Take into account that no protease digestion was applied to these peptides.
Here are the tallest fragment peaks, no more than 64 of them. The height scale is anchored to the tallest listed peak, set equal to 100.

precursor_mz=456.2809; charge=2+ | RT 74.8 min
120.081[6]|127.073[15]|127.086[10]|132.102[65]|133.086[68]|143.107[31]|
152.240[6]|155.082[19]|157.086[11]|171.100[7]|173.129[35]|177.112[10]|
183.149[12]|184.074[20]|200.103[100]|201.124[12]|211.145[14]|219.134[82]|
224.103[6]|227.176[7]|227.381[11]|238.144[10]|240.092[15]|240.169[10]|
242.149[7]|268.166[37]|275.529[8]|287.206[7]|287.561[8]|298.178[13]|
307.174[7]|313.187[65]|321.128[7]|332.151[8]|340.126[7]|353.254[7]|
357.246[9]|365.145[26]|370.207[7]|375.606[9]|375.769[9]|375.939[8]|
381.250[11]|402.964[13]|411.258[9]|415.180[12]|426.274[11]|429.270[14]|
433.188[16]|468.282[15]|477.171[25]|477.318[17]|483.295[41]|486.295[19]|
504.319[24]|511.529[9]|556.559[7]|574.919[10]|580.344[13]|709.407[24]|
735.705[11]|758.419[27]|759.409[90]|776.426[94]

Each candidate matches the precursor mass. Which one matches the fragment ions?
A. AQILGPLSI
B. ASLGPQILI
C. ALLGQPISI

It's A: AQILGPLSI.

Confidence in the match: 0.99
Fragment assignments: 132.10 = y1 | 219.13 = y2 | 429.27 = y4 | 486.30 = y5 | 200.10 = b2 | 313.19 = b3 | 426.27 = b4 | 483.30 = b5 | 580.34 = b6 | 201.12 = y2-H2O | 411.26 = y4-H2O | 468.28 = y5-H2O | 268.17 = internal LGP | 298.18 = internal PLS | 381.25 = internal ILGP